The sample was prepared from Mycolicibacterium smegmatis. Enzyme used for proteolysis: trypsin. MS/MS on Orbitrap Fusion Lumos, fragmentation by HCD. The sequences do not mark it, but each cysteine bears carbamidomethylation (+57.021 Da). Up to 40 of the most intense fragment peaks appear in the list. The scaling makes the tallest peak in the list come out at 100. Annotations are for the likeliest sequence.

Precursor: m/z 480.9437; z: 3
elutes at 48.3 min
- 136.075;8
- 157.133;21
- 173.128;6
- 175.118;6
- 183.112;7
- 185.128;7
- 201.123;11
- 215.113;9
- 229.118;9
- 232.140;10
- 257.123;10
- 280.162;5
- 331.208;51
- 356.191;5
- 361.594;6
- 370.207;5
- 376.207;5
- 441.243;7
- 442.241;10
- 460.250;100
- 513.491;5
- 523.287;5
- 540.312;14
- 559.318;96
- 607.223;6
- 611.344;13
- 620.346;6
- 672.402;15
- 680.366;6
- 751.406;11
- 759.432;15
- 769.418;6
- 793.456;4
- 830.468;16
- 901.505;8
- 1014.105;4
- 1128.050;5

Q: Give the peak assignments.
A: 157.133: a2 | 173.128: int. SL-CO | 175.118: y1 | 183.112: int. SL-H2O | 185.128: b2 | 201.123: int. SL | 215.113: y2-NH3 | 229.118: int. VE | 232.140: y2 | 257.123: int. QQ | 280.162: y5++ | 331.208: y3 | 356.191: int. QQV | 370.207: int. LQQ | 441.243: b4 | 442.241: y4-H2O | 460.250: y4 | 523.287: b5-NH3 | 540.312: b5 | 559.318: y5 | 611.344: b6 | 672.402: y6 | 751.406: b8-H2O | 759.432: y7 | 769.418: b8 | 830.468: y8 | 901.505: y9

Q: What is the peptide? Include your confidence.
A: ALQQVAASLVEVGR
Posterior probability: 99%